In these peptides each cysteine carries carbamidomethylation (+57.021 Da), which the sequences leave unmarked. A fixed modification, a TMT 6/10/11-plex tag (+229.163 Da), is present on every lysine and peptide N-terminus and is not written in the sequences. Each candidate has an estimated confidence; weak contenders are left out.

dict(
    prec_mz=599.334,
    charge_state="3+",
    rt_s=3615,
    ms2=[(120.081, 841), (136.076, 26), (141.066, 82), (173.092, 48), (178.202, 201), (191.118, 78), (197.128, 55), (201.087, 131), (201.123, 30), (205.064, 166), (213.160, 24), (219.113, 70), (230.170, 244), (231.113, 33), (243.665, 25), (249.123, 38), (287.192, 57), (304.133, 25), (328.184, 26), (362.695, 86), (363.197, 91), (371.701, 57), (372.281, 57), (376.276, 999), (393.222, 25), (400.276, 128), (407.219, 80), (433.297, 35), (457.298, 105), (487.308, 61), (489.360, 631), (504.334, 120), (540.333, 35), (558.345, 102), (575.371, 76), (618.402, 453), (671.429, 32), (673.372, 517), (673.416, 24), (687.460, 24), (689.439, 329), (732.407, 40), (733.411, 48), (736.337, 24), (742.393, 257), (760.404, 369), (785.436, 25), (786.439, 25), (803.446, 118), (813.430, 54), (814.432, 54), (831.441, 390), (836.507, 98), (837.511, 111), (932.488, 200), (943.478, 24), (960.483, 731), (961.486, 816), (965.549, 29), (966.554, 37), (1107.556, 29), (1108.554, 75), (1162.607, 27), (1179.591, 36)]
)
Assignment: GIGTDSAEFAELK (99%)
Mods: only the fixed ones
Calculated monoisotopic mass: 1794.9769 Da
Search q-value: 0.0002
Measured neutral mass: 1794.980 Da
Order taken from the database: none
Assigned peaks: {"376.276": "y1", "120.081": "imm F", "961.486": "b8 isotope", "960.483": "b8", "489.360": "y2", "673.372": "b5", "618.402": "y3", "831.441": "b7", "760.404": "b6", "689.439": "y4", "742.393": "b6-H2O", "230.170": "whole tag", "932.488": "a8", "201.087": "int(AE)", "400.276": "b2", "803.446": "a7", "457.298": "b3", "558.345": "b4", "836.507": "y5", "191.118": "int(FA-CO)", "219.113": "int(FA)", "287.192": "b1", "372.281": "a2", "814.432": "b7-H2O isotope", "813.430": "b7-H2O", "173.092": "int(AE-CO)", "732.407": "a6", "540.333": "b4-H2O", "671.429": "y4-H2O", "965.549": "y6", "1107.556": "b9"}

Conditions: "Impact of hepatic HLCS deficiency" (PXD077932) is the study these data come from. The sample was obtained from Mus musculus. Experimental condition: run type: fraction series; material: liver; genotype: Hlcs floxed; time: 24 h fasted; tmt mix: eGFP-injected control and iCre-injected Hlcs liver knockout; fraction: 13. The peptides result from digestion with trypsin. The instrument in this experiment was Orbitrap Fusion Lumos; ions were fragmented by HCD.